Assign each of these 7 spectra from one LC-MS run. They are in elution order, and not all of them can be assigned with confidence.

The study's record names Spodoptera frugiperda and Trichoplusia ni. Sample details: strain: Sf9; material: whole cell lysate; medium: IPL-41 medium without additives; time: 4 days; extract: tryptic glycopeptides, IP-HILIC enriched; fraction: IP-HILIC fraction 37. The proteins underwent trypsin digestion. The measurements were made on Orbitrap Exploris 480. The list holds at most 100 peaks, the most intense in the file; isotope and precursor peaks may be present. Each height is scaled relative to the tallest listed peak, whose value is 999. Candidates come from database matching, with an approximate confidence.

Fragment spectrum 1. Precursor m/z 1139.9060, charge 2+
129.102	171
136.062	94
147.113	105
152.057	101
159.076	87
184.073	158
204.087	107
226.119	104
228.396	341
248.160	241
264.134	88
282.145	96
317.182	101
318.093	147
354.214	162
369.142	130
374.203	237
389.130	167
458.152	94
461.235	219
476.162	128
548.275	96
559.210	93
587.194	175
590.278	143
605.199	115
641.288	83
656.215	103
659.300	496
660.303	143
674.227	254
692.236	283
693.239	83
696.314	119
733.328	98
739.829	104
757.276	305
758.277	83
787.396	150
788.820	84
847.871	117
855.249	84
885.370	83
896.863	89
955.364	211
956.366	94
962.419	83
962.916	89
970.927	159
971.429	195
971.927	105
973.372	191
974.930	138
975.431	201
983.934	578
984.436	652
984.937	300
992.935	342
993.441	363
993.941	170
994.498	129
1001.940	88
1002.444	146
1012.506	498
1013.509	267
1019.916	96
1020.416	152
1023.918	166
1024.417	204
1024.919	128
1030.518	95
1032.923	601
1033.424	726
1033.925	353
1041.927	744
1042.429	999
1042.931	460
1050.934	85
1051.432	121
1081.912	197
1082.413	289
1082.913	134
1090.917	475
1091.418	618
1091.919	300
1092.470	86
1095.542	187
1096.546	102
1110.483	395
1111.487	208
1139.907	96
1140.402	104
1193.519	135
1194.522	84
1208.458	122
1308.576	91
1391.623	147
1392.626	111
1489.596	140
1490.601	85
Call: ASDDSESPTT(ph)PQKS(ph)ESGS(ph)TK (prob. 0.85) / ASDDSESPTT(ph)PQKS(ph)ES(ph)GSTK (prob. 0.05)
Too few site-determining ions to place the modification firmly.
Elemental formula: C80H134N23O48P3
Interpreted peaks for the first candidate: y1 = 147.113, y2 = 248.160, y5 = 559.210, y7 = 855.249, y10 = 1208.458, b2 = 159.076, b4 = 389.130, b5 = 476.162, b6 = 605.199, b7 = 692.236, y1-H2O = 129.102, y3-H3PO4 = 317.182, y4-H3PO4 = 374.203, y5-H3PO4 = 461.235, y6-H3PO4 = 590.278, y7-H3PO4 = 757.276, y8-H3PO4 = 885.370, y10-H3PO4 = 1110.483, y13-H3PO4 = 1489.596, y14-H3PO4++ = 788.820, y16-H3PO4++ = 896.863, b5-H2O = 458.152, b6-H2O = 587.194, b7-H2O = 674.227, b10-H3PO4 = 973.372, precursor-H3PO4++ = 1090.917, precursor++ = 1139.907, int. SDD = 318.093, int. PQK = 354.214, int. PTT(ph)PQK = 733.328, b7 iso1 = 693.239, y7-H3PO4 iso1 = 758.277, precursor-H3PO4++ iso1 = 1091.418, precursor-H3PO4++ iso2 = 1091.919, y10-H3PO4 iso1 = 1111.487, precursor++ iso1 = 1140.402, y13-H3PO4 iso1 = 1490.601

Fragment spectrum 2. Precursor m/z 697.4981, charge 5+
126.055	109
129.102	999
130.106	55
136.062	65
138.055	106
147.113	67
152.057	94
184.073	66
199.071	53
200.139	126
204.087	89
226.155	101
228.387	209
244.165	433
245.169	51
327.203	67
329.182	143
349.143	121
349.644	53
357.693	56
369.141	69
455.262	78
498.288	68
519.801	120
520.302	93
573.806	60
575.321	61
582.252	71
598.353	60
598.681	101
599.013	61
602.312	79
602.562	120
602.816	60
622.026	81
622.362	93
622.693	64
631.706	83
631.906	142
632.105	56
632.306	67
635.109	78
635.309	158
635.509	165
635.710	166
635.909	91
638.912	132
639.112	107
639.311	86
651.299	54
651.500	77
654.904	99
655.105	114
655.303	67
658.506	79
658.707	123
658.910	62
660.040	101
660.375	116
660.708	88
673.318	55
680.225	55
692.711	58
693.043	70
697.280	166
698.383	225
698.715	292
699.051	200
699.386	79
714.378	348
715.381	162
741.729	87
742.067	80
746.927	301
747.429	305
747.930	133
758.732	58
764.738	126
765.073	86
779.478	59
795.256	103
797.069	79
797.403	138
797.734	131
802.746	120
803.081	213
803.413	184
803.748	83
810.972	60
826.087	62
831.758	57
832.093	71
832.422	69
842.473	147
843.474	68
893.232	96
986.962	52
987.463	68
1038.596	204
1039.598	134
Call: KAES(ph)S(ph)DDSDS(ph)EDNATAKPTKQPVKPSNATPK (prob. 0.50) / KAES(ph)S(ph)DDS(ph)DSEDNATAKPTKQPVKPSNATPK (prob. 0.40)
Too few site-determining ions to place the modification firmly.
Interpreted peaks for the first candidate: y1 = 147.113, y2 = 244.165, y7 = 714.378, y7++ = 357.693, y8 = 842.473, y10 = 1038.596, y10++ = 519.801, y14++ = 746.927, y14+++ = 498.288, y15++ = 810.972, y17+++ = 598.353, y18+++ = 622.026, y19+++ = 660.040, y22+++ = 797.069, b2 = 200.139, b3 = 329.182, b7 = 893.232, y1-H2O = 129.102, y2-H2O = 226.155, y3-H2O = 327.203, y11-NH3++ = 575.321, b6-H3PO4 = 680.225, b7-H3PO4 = 795.256, int. PTKQ = 455.262, y1-H2O iso1 = 130.106, y2 iso1 = 245.169, y10++ iso1 = 520.302, y18+++ iso1 = 622.362, y18+++ iso2 = 622.693, y19+++ iso1 = 660.375, y19+++ iso2 = 660.708, y7 iso1 = 715.381, y14++ iso1 = 747.429, y14++ iso2 = 747.930, y22+++ iso1 = 797.403, y22+++ iso2 = 797.734, y8 iso1 = 843.474, y10 iso1 = 1039.598

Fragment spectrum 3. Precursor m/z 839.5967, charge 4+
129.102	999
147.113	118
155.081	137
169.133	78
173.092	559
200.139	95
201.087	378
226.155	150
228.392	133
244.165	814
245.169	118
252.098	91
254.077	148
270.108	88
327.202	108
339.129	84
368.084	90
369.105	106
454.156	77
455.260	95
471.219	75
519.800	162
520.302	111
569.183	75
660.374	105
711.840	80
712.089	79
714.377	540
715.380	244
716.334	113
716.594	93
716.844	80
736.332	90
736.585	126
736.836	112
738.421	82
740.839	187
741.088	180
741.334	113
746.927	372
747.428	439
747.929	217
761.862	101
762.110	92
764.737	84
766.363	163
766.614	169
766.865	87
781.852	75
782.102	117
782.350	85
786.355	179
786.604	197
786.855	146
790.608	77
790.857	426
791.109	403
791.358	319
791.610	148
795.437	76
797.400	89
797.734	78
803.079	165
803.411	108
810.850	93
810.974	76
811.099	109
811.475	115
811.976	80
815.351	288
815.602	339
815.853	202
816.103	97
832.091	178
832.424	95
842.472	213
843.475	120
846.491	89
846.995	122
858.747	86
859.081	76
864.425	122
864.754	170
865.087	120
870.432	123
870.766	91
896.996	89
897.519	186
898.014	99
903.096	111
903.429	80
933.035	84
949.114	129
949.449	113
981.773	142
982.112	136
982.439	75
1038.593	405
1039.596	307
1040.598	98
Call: AES(ph)S(ph)DDSDS(ph)EDNATAKPTKQPVKPSNATPK (prob. 0.40) / AES(ph)S(ph)DDS(ph)DSEDNATAKPTKQPVKPSNATPK (prob. 0.35) / AES(ph)SDDS(ph)DS(ph)EDNATAKPTKQPVKPSNATPK (prob. 0.10) / AES(ph)S(ph)DDSDSEDNAT(ph)AKPTKQPVKPSNATPK (prob. 0.05)
Too few site-determining ions to place the modification firmly.
Interpreted peaks for the first candidate: y1 = 147.113, y2 = 244.165, y7 = 714.377, y8 = 842.472, y10 = 1038.593, y10++ = 519.800, y14++ = 746.927, y15++ = 810.974, y16++ = 846.491, b2 = 201.087, b3 = 368.084, y1-H2O = 129.102, y2-H2O = 226.155, y3-H2O = 327.202, b3-H3PO4 = 270.108, a2 = 173.092, int. PTKQ = 455.260, int. PSNAT = 471.219, y2 iso1 = 245.169, y10++ iso1 = 520.302, y7 iso1 = 715.380, y14++ iso1 = 747.428, y14++ iso2 = 747.929, y15++ iso1 = 811.475, y15++ iso2 = 811.976, y8 iso1 = 843.475, y16++ iso1 = 846.995, y10 iso1 = 1039.596, y10 iso2 = 1040.598

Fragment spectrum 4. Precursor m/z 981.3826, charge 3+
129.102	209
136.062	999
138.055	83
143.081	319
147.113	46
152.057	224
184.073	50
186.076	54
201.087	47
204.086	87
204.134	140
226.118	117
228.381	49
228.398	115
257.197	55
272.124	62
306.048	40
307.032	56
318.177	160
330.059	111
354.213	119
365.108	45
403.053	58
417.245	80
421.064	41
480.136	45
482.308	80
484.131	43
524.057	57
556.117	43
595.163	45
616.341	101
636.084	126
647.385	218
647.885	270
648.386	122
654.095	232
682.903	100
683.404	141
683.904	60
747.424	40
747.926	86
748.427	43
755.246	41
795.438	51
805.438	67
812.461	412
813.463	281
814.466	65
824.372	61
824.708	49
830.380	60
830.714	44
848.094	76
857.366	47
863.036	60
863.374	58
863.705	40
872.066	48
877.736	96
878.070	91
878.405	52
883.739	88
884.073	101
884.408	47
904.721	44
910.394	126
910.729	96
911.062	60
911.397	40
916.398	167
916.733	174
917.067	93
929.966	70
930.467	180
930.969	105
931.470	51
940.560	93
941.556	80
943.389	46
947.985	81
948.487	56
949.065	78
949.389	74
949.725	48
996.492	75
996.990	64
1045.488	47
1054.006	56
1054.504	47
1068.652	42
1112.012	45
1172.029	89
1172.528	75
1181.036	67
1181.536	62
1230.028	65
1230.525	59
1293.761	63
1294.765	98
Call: AAES(ph)S(ph)DDDS(ph)SEDEAPQKKPVAQVNGK (prob. 0.50) / AAES(ph)S(ph)DDDSS(ph)EDEAPQKKPVAQVNGK (prob. 0.45)
Too few site-determining ions to place the modification firmly.
Interpreted peaks for the first candidate: y1 = 147.113, y2 = 204.134, y3 = 318.177, y4 = 417.245, y6 = 616.341, y8 = 812.461, y9 = 940.560, y10 = 1068.652, y12 = 1293.761, y12++ = 647.385, y13++ = 682.903, y14++ = 747.424, b2 = 143.081, b3 = 272.124, y1-H2O = 129.102, y8-NH3 = 795.438, int. PQK = 354.213, int. PQKK = 482.308, y12++ iso1 = 647.885, y12++ iso2 = 648.386, y13++ iso1 = 683.404, y13++ iso2 = 683.904, y8 iso1 = 813.463, y8 iso2 = 814.466, y9 iso1 = 941.556, y12 iso1 = 1294.765

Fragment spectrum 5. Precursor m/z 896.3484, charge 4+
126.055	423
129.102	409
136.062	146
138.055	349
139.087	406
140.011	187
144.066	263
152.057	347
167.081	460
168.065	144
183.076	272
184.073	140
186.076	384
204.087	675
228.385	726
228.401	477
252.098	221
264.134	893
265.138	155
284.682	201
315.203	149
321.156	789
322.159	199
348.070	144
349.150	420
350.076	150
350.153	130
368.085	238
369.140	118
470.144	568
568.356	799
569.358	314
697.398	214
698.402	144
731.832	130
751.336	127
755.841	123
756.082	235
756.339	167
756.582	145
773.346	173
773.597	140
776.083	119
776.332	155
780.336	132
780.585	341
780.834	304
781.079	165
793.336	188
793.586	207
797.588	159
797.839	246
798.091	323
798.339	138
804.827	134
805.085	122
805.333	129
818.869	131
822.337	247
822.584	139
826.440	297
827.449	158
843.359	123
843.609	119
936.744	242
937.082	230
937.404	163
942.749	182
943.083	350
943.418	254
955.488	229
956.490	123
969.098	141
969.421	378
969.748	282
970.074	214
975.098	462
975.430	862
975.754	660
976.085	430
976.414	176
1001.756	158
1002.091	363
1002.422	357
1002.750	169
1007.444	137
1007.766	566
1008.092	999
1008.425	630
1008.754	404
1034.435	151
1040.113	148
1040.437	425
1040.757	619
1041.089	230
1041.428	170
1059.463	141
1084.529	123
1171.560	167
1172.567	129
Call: EAS(ph)PPPESETS(ph)EQKGDS(ph)QSAESEEEEPRPAK (prob. 0.25) / EAS(ph)PPPES(ph)ETSEQKGDS(ph)QSAESEEEEPRPAK (prob. 0.20) / EAS(ph)PPPESETS(ph)EQKGDSQS(ph)AESEEEEPRPAK (prob. 0.15) / EAS(ph)PPPES(ph)ETSEQKGDSQS(ph)AESEEEEPRPAK (prob. 0.10) / something unlisted (prob. 0.30)
Too few site-determining ions to place the modification firmly.
Interpreted peaks for the first candidate: y3 = 315.203, y5 = 568.356, y5++ = 284.682, y6 = 697.398, y7 = 826.440, y8 = 955.488, y9 = 1084.529, y10 = 1171.560, b3 = 368.085, y1-H2O = 129.102, b2-H2O = 183.076, b3-H2O = 350.076, y5 iso1 = 569.358, y6 iso1 = 698.402, y7 iso1 = 827.449, y8 iso1 = 956.490, y10 iso1 = 1172.567

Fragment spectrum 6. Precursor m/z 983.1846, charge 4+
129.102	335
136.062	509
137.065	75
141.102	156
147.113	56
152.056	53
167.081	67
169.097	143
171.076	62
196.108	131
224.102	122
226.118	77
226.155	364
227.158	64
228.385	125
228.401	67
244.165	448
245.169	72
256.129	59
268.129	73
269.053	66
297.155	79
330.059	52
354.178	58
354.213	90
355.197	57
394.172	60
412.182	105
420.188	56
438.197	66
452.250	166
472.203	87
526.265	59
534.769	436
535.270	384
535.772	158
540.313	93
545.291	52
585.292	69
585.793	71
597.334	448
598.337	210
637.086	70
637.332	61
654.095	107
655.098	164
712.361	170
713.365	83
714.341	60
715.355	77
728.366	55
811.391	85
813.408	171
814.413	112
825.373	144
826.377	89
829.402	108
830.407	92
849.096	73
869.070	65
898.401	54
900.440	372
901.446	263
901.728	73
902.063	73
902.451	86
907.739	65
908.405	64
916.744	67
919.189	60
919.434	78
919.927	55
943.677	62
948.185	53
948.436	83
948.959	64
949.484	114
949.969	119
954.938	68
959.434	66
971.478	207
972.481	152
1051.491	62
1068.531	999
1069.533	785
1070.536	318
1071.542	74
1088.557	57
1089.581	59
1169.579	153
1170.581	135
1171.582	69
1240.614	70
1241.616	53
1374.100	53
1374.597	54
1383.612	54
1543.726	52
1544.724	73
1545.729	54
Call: TS(ph)PSTPKPPEKPS(ph)S(ph)SPSTPQKSDTATPASTDGPAQPK (prob. 0.45) / T(ph)SPSTPKPPEKPSS(ph)S(ph)PSTPQKSDTATPASTDGPAQPK (prob. 0.10) / T(ph)SPSTPKPPEKPS(ph)SS(ph)PSTPQKSDTATPASTDGPAQPK (prob. 0.10) / something unlisted (prob. 0.35)
Too few site-determining ions to place the modification firmly.
Interpreted peaks for the first candidate: y1 = 147.113, y2 = 244.165, y5 = 540.313, y6 = 597.334, y7 = 712.361, y8 = 813.408, y9 = 900.440, y10 = 971.478, y11 = 1068.531, y11++ = 534.769, y12 = 1169.579, y12++ = 585.292, y13 = 1240.614, y16 = 1543.726, y19++ = 948.959, b2 = 269.053, y1-H2O = 129.102, y2-H2O = 226.155, y3-H2O = 354.213, y3-NH3 = 355.197, b2-H3PO4 = 171.076, b3-H3PO4 = 268.129, int. PA-CO = 141.102, int. PA = 169.097, int. PQ = 226.118, int. PAS = 256.129, int. PAQ = 297.155, int. GPAQ = 354.178, int. KPPE = 452.250, int. PASTD = 472.203, y2-H2O iso1 = 227.158, y2 iso1 = 245.169, y11++ iso1 = 535.270, y11++ iso2 = 535.772, y12++ iso1 = 585.793, y6 iso1 = 598.337, y7 iso1 = 713.365, y8 iso1 = 814.413, y9 iso1 = 901.446, y9 iso2 = 902.451, y10 iso1 = 972.481, y11 iso1 = 1069.533, y11 iso2 = 1070.536, y11 iso3 = 1071.542, y12 iso1 = 1170.581, y12 iso2 = 1171.582, y13 iso1 = 1241.616, y16 iso1 = 1544.724, y16 iso2 = 1545.729

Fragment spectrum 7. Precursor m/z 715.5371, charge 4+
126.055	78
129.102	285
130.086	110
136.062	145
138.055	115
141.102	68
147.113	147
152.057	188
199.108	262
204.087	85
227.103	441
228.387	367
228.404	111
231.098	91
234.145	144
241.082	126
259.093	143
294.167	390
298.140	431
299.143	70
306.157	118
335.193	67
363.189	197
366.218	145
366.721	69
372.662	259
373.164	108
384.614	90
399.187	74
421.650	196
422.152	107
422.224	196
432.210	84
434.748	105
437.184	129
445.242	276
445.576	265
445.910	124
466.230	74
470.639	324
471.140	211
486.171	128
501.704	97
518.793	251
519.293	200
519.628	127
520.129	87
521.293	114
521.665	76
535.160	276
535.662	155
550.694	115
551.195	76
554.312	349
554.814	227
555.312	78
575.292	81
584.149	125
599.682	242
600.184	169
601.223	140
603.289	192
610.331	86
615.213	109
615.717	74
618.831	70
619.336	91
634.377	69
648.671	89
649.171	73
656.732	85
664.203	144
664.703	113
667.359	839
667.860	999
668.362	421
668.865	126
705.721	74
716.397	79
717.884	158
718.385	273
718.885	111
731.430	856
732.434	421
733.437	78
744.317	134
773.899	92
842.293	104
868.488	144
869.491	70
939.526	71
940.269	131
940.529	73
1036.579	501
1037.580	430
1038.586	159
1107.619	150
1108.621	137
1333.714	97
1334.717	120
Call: RHS(ph)S(ph)AS(ph)GDEEETPEAPAHPLVSTSK (prob. 0.99)
Elemental formula: C108H174N33O52P3
Interpreted peaks: y1 = 147.113, y2 = 234.145, y3 = 335.193, y4 = 422.224, y5 = 521.293, y6 = 634.377, y7 = 731.430, y7++ = 366.218, y8 = 868.488, y8++ = 434.748, y9 = 939.526, y10 = 1036.579, y10++ = 518.793, y11 = 1107.619, y11++ = 554.312, y12++ = 618.831, y13 = 1333.714, y13++ = 667.359, y13+++ = 445.242, y14++ = 717.884, b2 = 294.167, b9++ = 584.149, b10++ = 648.671, y1-H2O = 129.102, y1-NH3 = 130.086, b3-H3PO4 = 363.189, b5-H3PO4 = 601.223, b6-H3PO4++ = 384.614, b8-H3PO4 = 940.269, b8-H3PO4++ = 470.639, b9-H3PO4++ = 535.160, b10-H3PO4++ = 599.682, b11-H3PO4++ = 664.203, int. TP = 199.108, int. PE = 227.103, int. ET = 231.098, int. EE-H2O = 241.082, int. EE = 259.093, int. PEA = 298.140, int. PAH = 306.157, int. TPEA = 399.187, int. PEAPA = 466.230, int. PEAPAH = 603.289, int. PEA iso1 = 299.143, y7++ iso1 = 366.721, y13+++ iso1 = 445.576, y13+++ iso2 = 445.910, b8-H3PO4++ iso1 = 471.140, y10++ iso1 = 519.293, b9-H3PO4++ iso1 = 535.662, y11++ iso1 = 554.814, y11++ iso2 = 555.312, b10-H3PO4++ iso1 = 600.184, y12++ iso1 = 619.336, b10++ iso1 = 649.171, b11-H3PO4++ iso1 = 664.703, y13++ iso1 = 667.860, y13++ iso2 = 668.362, y13++ iso3 = 668.865, y14++ iso1 = 718.385, y14++ iso2 = 718.885, y7 iso1 = 732.434, y7 iso2 = 733.437, y8 iso1 = 869.491, y9 iso1 = 940.529, y10 iso1 = 1037.580, y10 iso2 = 1038.586, y11 iso1 = 1108.621, y13 iso1 = 1334.717